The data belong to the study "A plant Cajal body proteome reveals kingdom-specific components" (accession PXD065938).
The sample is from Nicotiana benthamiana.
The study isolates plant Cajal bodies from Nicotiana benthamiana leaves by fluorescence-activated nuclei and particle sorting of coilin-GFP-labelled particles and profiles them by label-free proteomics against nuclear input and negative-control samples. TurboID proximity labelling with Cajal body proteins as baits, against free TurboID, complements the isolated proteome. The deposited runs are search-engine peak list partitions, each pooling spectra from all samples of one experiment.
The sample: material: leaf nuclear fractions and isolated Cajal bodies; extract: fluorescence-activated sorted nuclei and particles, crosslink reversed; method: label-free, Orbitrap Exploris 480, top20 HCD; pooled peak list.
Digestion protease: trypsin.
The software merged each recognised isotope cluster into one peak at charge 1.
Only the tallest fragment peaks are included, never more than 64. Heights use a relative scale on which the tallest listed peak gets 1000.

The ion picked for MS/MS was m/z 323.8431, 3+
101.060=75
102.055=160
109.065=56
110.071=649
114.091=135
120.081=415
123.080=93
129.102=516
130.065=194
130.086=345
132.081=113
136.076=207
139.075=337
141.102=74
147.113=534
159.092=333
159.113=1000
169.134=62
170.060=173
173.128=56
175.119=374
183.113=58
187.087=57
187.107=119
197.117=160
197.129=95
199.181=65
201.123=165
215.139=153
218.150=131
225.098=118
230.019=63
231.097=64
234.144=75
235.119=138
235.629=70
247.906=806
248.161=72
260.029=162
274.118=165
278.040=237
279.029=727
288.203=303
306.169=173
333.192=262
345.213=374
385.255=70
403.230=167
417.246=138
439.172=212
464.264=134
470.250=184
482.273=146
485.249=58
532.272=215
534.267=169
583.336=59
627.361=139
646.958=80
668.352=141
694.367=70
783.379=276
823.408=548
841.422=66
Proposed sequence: KEELHWK
Confidence: 0.98
Calculated mass: 968.5080 Da
Explained intensity: 28%
Cleavages seen: 5 of 6
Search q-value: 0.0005
Assignments:
147.113  y1
333.192  y2
470.250  y3
235.629  y3^2+
583.336  y4
841.422  y6
823.408  b6
129.102  y1-18
130.086  y1-17
694.367  y5-18
102.055  imm E
110.071  imm H
159.092  imm W